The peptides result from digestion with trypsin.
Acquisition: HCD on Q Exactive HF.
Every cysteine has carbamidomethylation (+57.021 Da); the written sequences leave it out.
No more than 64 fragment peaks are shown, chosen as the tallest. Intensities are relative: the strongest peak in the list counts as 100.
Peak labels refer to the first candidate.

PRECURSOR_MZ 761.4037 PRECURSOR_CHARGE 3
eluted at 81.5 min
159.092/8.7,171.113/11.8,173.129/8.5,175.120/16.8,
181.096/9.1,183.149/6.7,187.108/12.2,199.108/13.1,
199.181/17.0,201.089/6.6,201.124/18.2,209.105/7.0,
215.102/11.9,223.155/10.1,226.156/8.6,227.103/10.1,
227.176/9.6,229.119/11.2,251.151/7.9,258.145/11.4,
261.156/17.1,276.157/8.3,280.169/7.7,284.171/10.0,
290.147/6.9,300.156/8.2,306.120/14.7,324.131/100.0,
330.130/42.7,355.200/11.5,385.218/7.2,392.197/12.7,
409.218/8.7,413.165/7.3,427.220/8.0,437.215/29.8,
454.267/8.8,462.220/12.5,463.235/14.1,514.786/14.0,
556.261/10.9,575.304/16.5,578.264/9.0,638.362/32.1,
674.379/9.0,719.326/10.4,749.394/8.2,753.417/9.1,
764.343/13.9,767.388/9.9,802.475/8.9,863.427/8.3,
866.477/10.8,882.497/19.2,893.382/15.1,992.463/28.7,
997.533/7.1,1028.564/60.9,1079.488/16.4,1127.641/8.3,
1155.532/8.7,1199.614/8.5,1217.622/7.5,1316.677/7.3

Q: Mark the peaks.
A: 258.145 = y2-H2O, 276.157 = y2, 300.156 = LGE internal, 306.120 = b3-H2O, 324.131 = b3, 355.200 = PEK internal, 409.218 = a4, 427.220 = PTVE internal, 437.215 = b4, 454.267 = VPEK internal, 462.220 = y4, 514.786 = y9++, 556.261 = PTVEE internal, 575.304 = y5, 674.379 = y6, 719.326 = PTVEEY internal, 802.475 = y7, 863.427 = b8, 992.463 = b9, 1028.564 = y9, 1127.641 = y10, 1155.532 = b10

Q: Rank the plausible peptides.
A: DAHIPTVEEYVPEKVLGEEK [99%]

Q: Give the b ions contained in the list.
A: b3, b4, b8, b9 and b10.

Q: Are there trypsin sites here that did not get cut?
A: 1 found, after K14.

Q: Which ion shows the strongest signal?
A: The peak at m/z 324.131 is assigned to b3, which represents the first 3 residues (DAH), charge 1+.